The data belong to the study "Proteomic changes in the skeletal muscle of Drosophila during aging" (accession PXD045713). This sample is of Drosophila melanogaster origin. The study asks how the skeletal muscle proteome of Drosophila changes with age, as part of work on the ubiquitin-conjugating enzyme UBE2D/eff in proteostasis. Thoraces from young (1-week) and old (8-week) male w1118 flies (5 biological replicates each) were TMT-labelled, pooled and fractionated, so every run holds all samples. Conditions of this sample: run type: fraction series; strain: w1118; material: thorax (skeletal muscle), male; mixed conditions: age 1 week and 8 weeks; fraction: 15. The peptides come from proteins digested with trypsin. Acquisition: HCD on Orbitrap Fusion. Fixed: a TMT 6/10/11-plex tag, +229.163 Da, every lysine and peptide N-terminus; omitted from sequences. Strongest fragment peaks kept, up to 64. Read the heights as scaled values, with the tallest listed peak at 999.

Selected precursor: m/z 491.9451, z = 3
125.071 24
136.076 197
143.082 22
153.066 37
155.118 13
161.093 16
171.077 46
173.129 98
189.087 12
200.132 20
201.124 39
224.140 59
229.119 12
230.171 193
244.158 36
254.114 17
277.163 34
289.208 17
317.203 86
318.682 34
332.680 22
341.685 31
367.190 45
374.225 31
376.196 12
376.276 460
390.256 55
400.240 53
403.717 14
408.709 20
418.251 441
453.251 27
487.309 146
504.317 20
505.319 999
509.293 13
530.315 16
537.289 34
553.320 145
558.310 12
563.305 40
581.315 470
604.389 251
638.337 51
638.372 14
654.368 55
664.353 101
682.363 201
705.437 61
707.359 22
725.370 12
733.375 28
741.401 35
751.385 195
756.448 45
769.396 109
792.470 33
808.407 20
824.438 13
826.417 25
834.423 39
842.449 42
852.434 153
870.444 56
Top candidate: STYTSTVEK, confident
Monoisotopic mass: 1472.8128 Da | Mass error: +0.4 ppm | Matched intensity: 85% | Cleavages seen: 8 of 8 | Protein match: Protein anoxia up-regulated (fau, C0HK95) | Organism: Drosophila melanogaster | Precursor neutral mass: 1472.813 Da | Order not fixed by the main ion series: none
Annotation:
125.071 24 ?
136.076 197 immonium Y
143.082 22 ?
153.066 37 ?
155.118 13 ?
161.093 16 internal TS-CO
171.077 46 internal TS-H2O
173.129 98 internal TV-CO
189.087 12 internal TS
200.132 20 ?
201.124 39 internal TV
224.140 59 ?
229.119 12 internal VE
230.171 193 intact tag
244.158 36 y2-H2O++
254.114 17 ?
277.163 34 ?
289.208 17 a1
317.203 86 b1
318.682 34 ?
332.680 22 ?
341.685 31 ?
367.190 45 ?
374.225 31 ?
376.196 12 ?
376.276 460 y1
390.256 55 a2
400.240 53 b2-H2O
403.717 14 ?
408.709 20 ?
418.251 441 b2
453.251 27 ?
487.309 146 y2-H2O
504.317 20 ?
505.319 999 y2
509.293 13 ?
530.315 16 ?
537.289 34 ?
553.320 145 a3
558.310 12 ?
563.305 40 b3-H2O
581.315 470 b3
604.389 251 y3
638.337 51 ?
638.372 14 ?
654.368 55 a4
664.353 101 b4-H2O
682.363 201 b4
705.437 61 y4
707.359 22 ?
725.370 12 ?
733.375 28 ?
741.401 35 a5
751.385 195 b5-H2O
756.448 45 ?
769.396 109 b5
792.470 33 y5
808.407 20 ?
824.438 13 ?
826.417 25 ?
834.423 39 ?
842.449 42 a6
852.434 153 b6-H2O
870.444 56 b6